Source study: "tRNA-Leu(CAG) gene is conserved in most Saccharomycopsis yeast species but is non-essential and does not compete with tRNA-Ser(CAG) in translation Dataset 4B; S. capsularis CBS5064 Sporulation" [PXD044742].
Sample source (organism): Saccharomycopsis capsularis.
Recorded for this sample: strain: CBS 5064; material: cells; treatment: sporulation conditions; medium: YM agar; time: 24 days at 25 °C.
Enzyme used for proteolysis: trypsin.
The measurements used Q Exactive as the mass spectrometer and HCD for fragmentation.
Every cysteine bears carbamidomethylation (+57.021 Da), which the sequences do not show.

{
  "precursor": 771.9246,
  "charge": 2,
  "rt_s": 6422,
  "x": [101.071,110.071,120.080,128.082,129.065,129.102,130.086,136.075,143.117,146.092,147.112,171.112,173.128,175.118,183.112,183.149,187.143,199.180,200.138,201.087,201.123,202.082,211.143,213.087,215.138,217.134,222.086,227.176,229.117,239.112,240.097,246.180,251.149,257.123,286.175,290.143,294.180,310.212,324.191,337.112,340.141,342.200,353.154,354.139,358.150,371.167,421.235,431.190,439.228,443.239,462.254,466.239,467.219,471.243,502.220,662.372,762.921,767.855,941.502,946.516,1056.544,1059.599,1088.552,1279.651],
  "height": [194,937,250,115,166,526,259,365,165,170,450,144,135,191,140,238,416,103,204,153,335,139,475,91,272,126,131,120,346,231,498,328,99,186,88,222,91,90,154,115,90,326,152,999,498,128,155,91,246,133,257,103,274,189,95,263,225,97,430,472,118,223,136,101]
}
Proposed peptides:
* QQNLLGNISITDVK 99%
Modified residues: none
Calculated mass: 1541.8413 Da
Precursor error: -4.3 ppm
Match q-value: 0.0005
Source protein: Sds23 protein (DASC09_028390, A0AAV5QLB4)
Protein positions: 314-327
Precursor neutral mass: 1541.835 Da
Order taken from the database: G6-I8, S9-I10, T11-D12
Matched peaks: 147.11 is y1, 246.18 is y2, 462.25 is y4, 662.37 is y6, 946.52 is y9, 1059.60 is y10, 257.12 is b2, 371.17 is b3, 129.10 is y1-H2O, 130.09 is y1-NH3, 239.11 is b2-H2O, 240.10 is b2-NH3, 353.15 is b3-H2O, 354.14 is b3-NH3, 466.24 is b4-H2O, 467.22 is b4-NH3, 1279.65 is b12-H2O, 101.07 is a1, 762.92 is prec-H2O^2